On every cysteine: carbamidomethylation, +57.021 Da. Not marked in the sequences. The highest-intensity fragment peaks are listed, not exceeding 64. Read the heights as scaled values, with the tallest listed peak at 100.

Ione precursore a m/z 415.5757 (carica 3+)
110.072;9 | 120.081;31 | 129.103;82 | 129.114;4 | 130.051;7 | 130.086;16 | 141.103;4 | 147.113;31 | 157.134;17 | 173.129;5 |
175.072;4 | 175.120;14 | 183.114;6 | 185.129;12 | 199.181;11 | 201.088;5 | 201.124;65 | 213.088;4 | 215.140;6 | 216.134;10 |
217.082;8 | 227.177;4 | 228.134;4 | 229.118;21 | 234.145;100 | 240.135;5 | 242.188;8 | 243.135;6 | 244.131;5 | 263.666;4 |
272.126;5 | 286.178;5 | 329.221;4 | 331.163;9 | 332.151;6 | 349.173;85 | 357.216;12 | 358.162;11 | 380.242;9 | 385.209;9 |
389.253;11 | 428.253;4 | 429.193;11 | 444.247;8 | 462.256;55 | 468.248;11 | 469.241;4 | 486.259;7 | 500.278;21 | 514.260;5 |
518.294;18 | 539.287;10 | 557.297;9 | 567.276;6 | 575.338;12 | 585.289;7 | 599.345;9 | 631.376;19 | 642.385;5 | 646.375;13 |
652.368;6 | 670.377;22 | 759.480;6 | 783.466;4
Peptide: LDKELRAMLR [fairly confident, 85%]
Modifications: none | Calculated monoisotopic mass: 1243.7071 Da | Precursor mass error: -1.4 ppm | Bond coverage: 5 of 9 | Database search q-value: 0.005 | Protein match: Integrator complex subunit 3 (INTS3, Q68E01) | Position in protein: 482-491 | Taxon: Homo sapiens | Observed mass: 1243.705 Da | Stretches of unproven order: L1-D2, R6-L9
Peak assignments:
  129.114 R immonium
  175.120 y1
  201.124 a2
  229.118 b2
  329.221 a3
  357.216 b3
  380.242 y6++
  468.248 b4-H2O
  469.241 b4-NH3
  486.259 b4
  599.345 b5
  646.375 y5
  759.480 y6

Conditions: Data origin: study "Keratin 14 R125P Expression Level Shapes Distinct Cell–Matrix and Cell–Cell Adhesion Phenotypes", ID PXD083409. Origin (species): Homo sapiens. The sample: material: integrin adhesion complexes from keratinocytes; time: 72 h culture; extract: DTBP-crosslinked integrin adhesion complex isolation, in-gel trypsin digestion. enzyme=trypsin. Run on Q Exactive HF.